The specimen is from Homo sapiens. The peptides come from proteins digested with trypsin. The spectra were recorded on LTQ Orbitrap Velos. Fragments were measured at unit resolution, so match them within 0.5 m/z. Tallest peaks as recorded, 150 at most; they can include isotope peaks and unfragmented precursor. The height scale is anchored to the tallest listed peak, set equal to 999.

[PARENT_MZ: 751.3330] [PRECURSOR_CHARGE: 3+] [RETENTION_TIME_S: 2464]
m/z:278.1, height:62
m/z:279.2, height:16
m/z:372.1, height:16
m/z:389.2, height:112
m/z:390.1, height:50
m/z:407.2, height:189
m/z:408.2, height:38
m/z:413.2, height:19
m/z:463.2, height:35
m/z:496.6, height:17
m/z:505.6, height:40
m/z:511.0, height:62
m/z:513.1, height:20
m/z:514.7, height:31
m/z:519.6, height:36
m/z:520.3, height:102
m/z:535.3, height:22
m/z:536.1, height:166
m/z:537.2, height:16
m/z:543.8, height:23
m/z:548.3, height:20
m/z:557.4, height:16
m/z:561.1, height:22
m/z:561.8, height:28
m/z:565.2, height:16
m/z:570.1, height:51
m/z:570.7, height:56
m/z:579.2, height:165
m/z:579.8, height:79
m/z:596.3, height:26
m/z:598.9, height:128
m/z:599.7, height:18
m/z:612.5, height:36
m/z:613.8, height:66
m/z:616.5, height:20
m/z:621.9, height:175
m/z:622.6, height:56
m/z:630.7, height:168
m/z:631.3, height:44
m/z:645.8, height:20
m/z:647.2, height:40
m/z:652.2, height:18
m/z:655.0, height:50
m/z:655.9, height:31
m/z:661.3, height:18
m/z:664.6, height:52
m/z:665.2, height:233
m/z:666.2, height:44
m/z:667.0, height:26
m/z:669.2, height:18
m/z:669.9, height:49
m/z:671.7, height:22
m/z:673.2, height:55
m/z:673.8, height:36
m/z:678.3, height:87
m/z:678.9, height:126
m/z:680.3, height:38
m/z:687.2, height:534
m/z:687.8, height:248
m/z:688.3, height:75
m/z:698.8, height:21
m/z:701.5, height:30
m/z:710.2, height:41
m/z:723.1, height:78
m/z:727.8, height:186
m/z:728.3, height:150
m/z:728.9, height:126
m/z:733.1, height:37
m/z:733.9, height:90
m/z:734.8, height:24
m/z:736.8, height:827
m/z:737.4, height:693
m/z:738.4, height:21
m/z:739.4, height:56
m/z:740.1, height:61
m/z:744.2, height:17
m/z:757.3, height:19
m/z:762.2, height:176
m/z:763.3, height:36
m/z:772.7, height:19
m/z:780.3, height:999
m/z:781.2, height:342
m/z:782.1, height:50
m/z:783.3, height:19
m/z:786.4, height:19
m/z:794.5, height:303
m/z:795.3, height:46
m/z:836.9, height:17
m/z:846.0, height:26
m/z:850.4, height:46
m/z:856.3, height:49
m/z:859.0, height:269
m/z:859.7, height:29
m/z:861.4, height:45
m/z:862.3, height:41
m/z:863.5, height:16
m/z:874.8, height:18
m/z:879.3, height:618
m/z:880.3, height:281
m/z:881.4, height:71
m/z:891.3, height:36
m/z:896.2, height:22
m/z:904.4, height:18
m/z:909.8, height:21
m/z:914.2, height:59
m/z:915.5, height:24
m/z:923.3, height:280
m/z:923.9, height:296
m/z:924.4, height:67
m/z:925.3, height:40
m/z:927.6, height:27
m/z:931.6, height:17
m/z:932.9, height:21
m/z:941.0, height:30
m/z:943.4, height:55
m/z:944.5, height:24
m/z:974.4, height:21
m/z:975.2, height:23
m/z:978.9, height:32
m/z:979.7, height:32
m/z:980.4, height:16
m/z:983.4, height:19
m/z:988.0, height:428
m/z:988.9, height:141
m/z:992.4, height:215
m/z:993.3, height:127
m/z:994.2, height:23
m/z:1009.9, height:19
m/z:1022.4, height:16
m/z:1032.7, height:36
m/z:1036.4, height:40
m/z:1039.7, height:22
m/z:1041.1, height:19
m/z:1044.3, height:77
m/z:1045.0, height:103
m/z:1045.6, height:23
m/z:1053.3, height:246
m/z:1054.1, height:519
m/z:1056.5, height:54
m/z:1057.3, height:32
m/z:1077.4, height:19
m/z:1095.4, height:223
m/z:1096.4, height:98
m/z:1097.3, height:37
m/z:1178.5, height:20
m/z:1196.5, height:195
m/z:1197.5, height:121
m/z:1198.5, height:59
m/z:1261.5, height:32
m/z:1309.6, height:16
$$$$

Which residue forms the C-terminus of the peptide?
Lysine [K].

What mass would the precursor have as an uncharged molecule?
(m/z − 1.00728) × 3 = 2250.977 Da.

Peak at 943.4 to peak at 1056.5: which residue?
The difference is 113.1, which corresponds to leucine or isoleucine (L/I), residue mass 113.1.

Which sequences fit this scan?
AHGEGQEFSITCLVDEEEMK
Est. probability: 0.99

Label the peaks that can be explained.
278.1 y2
389.2 y3-H2O
407.2 y3
408.2 y3 isotope
536.1 y4
537.2 y4 isotope
579.2 b11^2+
598.9 y10^2+
621.9 b12-H2O^2+
630.7 b12^2+
665.2 y5
666.2 y5 isotope
678.3 b13-H2O^2+
687.2 b13^2+
698.8 y12^2+
727.8 b14-H2O^2+ or y19^3+
736.8 b14^2+
762.2 y6-H2O
763.3 y6-H2O isotope
780.3 y6
781.2 y6 isotope
794.5 b15^2+
856.3 b8
859.0 b16^2+
861.4 y7-H2O
879.3 y7
880.3 y7 isotope
923.3 b17^2+
943.4 b9
944.5 b9 isotope
974.4 y8-H2O
988.0 b18^2+
992.4 y8
993.3 y8 isotope
1053.3 b19^2+
1056.5 b10
1057.3 b10 isotope
1095.4 y9
1096.4 y9 isotope
1196.5 y10
1197.5 y10 isotope
1309.6 y11

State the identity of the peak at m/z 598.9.
The ion y10^2+ gives the peak at m/z 598.9; it corresponds to the last 10 residues (TCLVDEEEMK), charge 2+.

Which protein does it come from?
Inter-alpha-trypsin inhibitor heavy chain H1 (ITIH1, P19827), residues 529 to 548.

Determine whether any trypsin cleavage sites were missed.
No missed sites.

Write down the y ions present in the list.
y2, y3, y4, y5, y6, y7, y8, y9, y10, y11 and y12.